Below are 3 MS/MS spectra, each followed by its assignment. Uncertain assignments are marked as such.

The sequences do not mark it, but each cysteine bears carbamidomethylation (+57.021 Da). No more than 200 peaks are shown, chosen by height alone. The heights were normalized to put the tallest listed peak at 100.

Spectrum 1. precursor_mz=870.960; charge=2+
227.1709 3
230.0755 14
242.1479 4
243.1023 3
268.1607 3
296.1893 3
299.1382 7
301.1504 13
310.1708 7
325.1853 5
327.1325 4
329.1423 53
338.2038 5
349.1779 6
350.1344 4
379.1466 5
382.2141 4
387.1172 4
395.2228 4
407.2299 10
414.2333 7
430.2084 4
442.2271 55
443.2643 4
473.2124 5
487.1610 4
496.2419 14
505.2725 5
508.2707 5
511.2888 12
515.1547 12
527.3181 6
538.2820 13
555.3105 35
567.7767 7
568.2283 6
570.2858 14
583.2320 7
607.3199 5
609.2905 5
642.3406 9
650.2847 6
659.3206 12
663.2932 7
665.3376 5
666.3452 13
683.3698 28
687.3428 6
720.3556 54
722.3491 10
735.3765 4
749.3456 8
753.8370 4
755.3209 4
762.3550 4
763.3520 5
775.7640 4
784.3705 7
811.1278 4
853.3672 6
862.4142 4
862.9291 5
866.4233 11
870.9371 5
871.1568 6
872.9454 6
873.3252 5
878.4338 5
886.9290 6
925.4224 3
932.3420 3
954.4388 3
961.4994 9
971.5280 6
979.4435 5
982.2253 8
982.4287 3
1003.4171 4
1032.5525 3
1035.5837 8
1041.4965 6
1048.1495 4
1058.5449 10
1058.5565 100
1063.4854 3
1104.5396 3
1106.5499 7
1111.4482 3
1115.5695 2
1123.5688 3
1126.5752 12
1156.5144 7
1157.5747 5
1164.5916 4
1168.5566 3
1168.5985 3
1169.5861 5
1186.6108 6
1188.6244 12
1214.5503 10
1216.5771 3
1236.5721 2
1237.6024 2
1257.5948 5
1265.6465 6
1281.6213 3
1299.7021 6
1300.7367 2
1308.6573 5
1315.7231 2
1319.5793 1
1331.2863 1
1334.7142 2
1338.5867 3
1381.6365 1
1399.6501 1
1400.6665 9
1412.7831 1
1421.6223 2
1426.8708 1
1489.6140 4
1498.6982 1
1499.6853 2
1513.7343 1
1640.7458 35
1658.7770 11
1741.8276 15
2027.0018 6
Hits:
1) NN(deam)VILQPLQPDTPYK, probability 0.70
2) N(deam)NVILQPLQPDTPYK, probability 0.30
Localization is not certain.
What each peak is, taking the likeliest candidate: b2 at 230.0755, int. LQ at 242.1479, a3 at 301.1504, y2 at 310.1708, b3 at 329.1423, y3 at 407.2299, a4 at 414.2333, b4 at 442.2271, y4 at 508.2707, a5 at 527.3181, b5-NH3 at 538.2820, b5 at 555.3105, b6-NH3 at 666.3452, b6 at 683.3698, y6 at 720.3556, y8 at 961.4994, y9 at 1058.5565, y10-H2O at 1168.5985, y10-NH3 at 1169.5861, y10 at 1186.6108, y11 at 1299.7021, b12 at 1334.7142, y12 at 1412.7831

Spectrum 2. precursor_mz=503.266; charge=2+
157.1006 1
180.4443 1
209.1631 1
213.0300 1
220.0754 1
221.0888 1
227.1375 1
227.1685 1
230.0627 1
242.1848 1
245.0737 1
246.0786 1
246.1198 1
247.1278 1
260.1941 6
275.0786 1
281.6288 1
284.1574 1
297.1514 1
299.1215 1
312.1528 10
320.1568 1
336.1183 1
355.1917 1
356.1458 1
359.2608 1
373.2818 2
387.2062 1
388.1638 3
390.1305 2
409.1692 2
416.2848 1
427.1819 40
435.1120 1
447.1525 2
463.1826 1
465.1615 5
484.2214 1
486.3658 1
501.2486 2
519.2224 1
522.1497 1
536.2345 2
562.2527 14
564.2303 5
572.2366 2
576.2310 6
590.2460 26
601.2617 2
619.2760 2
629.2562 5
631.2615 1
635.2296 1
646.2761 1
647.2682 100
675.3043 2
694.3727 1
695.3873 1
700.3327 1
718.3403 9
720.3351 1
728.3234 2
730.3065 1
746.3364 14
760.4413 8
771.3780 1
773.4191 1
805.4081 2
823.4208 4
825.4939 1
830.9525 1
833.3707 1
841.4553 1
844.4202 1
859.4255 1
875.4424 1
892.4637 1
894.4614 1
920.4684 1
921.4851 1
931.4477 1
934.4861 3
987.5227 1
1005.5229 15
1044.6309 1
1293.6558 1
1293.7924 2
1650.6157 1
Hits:
1) LS(-h2o)EDYGVLK, probability 0.85
2) something unlisted, probability 0.15
Calculated monoisotopic mass: 1004.5179 Da
What each peak is: y2-H2O at 242.1848, y2 at 260.1941, a3 at 284.1574, b3 at 312.1528, int. DYG at 336.1183, y3 at 359.2608, b4-H2O at 409.1692, y4 at 416.2848, b4 at 427.1819, int. EDYG at 465.1615, a5 at 562.2527, b5-H2O at 572.2366, b5 at 590.2460, a6 at 619.2760, b6-H2O at 629.2562, b6 at 647.2682, y6 at 694.3727, a7 at 718.3403, b7-H2O at 728.3234, b7 at 746.3364, y7-H2O at 805.4081, y7 at 823.4208, b8 at 859.4255, precursor at 1005.5229

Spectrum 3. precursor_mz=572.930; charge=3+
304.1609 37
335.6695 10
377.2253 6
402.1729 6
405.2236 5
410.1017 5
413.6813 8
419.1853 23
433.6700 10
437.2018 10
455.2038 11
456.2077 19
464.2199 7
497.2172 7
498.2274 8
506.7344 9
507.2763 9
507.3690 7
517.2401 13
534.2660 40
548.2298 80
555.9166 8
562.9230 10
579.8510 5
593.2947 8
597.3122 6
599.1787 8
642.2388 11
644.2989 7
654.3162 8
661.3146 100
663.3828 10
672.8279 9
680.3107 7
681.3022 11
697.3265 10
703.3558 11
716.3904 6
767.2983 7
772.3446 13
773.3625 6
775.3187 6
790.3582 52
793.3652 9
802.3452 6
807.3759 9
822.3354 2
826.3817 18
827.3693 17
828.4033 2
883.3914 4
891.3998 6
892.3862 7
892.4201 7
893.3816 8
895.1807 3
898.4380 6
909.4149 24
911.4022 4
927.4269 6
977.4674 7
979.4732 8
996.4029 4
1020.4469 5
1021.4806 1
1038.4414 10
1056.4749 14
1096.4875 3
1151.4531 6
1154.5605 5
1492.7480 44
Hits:
1) (+26)-QLHEYETELEDER, probability 0.85
2) something unlisted, probability 0.15
Calculated monoisotopic mass: 1715.7639 Da
What each peak is: y2 at 304.1609, a3 at 377.2253, b3 at 405.2236, b6++ at 413.6813, y3 at 419.1853, y7-H2O++ at 437.2018, b7-H2O++ at 455.2038, b7++ at 464.2199, b4-NH3 at 517.2401, b4 at 534.2660, y4 at 548.2298, y5-NH3 at 644.2989, y5 at 661.3146, b5-NH3 at 680.3107, b5 at 697.3265, y6-H2O at 772.3446, y6 at 790.3582, b6 at 826.3817, y7 at 891.3998, b7-H2O at 909.4149, b7 at 927.4269, y8 at 1020.4469, b8-H2O at 1038.4414, b8 at 1056.4749

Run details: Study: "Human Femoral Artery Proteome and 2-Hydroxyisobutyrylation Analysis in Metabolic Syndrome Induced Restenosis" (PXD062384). The specimen is from Homo sapiens. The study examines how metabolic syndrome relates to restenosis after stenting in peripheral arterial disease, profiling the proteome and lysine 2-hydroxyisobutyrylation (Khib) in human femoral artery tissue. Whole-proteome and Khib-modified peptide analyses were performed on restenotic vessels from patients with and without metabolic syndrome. Digested with trypsin. Acquired on timsTOF Pro. These are deconvoluted peaks, so an ion of higher charge, the precursor included, can appear at its 1+ m/z.